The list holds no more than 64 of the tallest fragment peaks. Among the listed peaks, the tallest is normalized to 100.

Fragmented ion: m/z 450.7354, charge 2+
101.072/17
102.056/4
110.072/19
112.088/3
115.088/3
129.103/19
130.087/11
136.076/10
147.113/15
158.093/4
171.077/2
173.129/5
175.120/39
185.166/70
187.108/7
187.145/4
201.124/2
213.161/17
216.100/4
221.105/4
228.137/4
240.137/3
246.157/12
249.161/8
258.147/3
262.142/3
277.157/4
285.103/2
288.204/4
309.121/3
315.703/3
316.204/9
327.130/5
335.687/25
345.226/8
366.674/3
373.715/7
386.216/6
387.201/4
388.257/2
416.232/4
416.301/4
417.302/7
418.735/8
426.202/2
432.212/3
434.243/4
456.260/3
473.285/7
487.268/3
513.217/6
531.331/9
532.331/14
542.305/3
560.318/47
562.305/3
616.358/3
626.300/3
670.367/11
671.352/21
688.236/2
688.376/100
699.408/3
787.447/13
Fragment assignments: imm. Q (101.072) | imm. H (110.072) | y1-H2O (129.103) | y1-NH3 (130.087) | y1 (147.113) | b2-CH4SO (221.105) | y2-NH3 (258.147) | b2 (285.103) | y3 (388.257) | parent-CH4SO(2+) (418.735) | b4 (513.217) | b5 (626.300) | y6-CH4SO (699.408)
Leading candidate: HM(ox)LDLQK (0.90)
Elemental formula: C38H65N11O12S | Calculated mass: 899.4535 Da | Mass error: +3.1 ppm | Backbone bonds with an ion: 4 of 6 | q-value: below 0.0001 | Source protein: Endophilin-B2 (SH3GLB2, Q9NR46) | Location: 270-276 | Organism: Homo sapiens

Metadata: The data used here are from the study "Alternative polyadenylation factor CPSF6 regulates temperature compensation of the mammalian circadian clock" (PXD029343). Sample species: Homo sapiens. Sample details: strain: U-2 OS; material: cells. The digest was prepared with trypsin. Spectra were recorded on Q Exactive HF using HCD fragmentation.